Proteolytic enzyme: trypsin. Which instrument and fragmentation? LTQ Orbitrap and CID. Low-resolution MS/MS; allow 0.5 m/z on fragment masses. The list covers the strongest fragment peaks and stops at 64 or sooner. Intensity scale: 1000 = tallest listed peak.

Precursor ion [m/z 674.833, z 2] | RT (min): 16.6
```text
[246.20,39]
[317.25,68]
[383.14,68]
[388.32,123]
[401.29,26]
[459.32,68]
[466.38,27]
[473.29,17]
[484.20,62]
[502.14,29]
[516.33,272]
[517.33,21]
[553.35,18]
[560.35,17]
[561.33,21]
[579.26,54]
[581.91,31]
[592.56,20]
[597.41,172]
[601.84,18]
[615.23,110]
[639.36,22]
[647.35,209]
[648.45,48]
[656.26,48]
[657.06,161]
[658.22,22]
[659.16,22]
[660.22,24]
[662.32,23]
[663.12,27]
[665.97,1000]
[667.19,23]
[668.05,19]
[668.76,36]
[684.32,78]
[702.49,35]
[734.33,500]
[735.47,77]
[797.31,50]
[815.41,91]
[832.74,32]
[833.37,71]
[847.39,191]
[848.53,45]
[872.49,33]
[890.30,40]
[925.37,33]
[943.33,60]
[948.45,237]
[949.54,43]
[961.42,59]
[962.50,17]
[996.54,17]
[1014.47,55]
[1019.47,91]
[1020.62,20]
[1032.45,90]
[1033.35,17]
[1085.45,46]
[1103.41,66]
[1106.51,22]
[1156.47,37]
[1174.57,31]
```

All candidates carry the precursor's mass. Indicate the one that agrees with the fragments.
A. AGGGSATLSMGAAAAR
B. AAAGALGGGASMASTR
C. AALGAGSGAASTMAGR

The answer is A.

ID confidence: almost certain, 99%
Fragment ions: y2 (246.20); y3 (317.25); b6-H2O (383.14); y4 (388.32); b6 (401.29); y5 (459.32); b7-H2O (484.20); b7 (502.14); y6 (516.33); y6 13C (517.33); b8-H2O (597.41); b8 (615.23); y15 2+ (639.36); y7 (647.35); y7 13C (648.45); parent-H2O 2+ (665.97); b9-H2O (684.32); y8 (734.33); y8 13C (735.47); b10-H2O (815.41); b10 (833.37); y9 (847.39); y9 13C (848.53); b11-H2O (872.49); b11 (890.30); b12-H2O (943.33); y10 (948.45); y10 13C (949.54); b12 (961.42); b12 13C (962.50); b13-H2O (1014.47); y11 (1019.47); y11 13C (1020.62); b13 (1032.45); b13 13C (1033.35); b14-H2O (1085.45); b14 (1103.41); y12 (1106.51); b15-H2O (1156.47); b15 (1174.57)